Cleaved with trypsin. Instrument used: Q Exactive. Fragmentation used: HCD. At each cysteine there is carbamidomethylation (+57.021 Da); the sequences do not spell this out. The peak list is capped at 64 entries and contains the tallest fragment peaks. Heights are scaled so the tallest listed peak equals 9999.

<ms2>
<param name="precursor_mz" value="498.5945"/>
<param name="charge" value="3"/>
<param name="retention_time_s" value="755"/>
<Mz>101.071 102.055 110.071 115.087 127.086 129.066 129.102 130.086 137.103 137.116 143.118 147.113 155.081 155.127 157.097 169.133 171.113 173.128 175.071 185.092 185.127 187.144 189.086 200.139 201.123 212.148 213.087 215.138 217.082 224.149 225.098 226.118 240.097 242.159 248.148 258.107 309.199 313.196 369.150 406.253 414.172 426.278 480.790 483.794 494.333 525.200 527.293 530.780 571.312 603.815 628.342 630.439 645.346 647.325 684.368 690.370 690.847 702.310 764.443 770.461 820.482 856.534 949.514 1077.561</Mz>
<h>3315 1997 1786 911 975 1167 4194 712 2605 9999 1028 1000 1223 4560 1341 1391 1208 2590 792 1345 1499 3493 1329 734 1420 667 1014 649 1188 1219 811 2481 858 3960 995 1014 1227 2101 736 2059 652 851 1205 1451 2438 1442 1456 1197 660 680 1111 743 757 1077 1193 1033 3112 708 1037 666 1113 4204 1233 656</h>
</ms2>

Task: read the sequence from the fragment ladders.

The precursor, m/z 498.5945 with charge state 3+, has neutral mass 1492.762 Da.

From a start of water plus a proton (19.018), the y ions read from the C-terminal end:
y1 155.127: +136.109 = K(+8.01)
y2 242.159: +87.032 = S
y3 313.196: +71.037 = A
y4 426.278: +113.082 = L/I
y6 684.368: +258.090 = a gap consistent with E + E
y7 820.482: +136.114 = K(+8.01)
y8 949.514: +129.032 = E
y9 1077.561: +128.047 = Q
Subtract the last y ion from the whole peptide (MH+): 416.21 = a gap (residues unknown)

These steps get as far as [416.21 Da]QEK[+8.0142][258.090 Da]LASK[+8.0142], leaving the gaps open. L = Leu or Ile.

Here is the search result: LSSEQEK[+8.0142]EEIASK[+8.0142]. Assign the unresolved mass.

LSSE accounts for the 416.21 gap (calc. 416.191).
EE accounts for the 258.090 gap (calc. 258.085).
The peptide's calculated mass is 1492.759 Da.

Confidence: very high, 99%
Annotation: [(101.071, "Imm-Q"), (102.055, "Imm-E"), (137.116, "y1-H2O"), (155.127, "y1"), (173.128, "a2"), (201.123, "b2"), (224.149, "y2-H2O"), (242.159, "y2"), (313.196, "y3"), (426.278, "y4"), (530.780, "y9-NH3^2"), (603.815, "y10^2"), (647.325, "y11^2"), (684.368, "y6"), (690.847, "y12^2"), (820.482, "y7"), (949.514, "y8"), (1077.561, "y9")]